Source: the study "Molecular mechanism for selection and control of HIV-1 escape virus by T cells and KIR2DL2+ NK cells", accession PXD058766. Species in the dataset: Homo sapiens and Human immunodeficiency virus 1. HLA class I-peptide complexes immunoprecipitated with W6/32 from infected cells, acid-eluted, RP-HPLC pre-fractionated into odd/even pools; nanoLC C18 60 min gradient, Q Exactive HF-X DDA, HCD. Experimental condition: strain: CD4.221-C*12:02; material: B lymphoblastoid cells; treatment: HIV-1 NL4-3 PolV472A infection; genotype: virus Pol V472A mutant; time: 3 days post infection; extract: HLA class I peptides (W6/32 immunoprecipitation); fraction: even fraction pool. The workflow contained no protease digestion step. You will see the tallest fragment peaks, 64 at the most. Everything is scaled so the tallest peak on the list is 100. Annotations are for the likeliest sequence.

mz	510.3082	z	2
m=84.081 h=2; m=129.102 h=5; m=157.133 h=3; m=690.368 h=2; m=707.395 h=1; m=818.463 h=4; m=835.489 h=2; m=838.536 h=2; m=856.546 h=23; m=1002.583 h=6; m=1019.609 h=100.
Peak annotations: 707.395 [y(6)], 835.489 [y(7) +K], 838.536 [b(8)], 690.368 [y(6)-17], 818.463 [y(7)-17], 157.133 [a(2)], 1019.609 [prec], 84.081 [Imm-K-17]
Candidate: AIKGVGRRY
Match confidence: good, 90%
Modifications: none | Molecular formula: C45H78N16O11 | Backbone bonds with an ion: 3 of 8 | Species: Homo sapiens | Measured neutral mass: 1018.602 Da | Order not shown by the fragments: A1-I2, G4-R8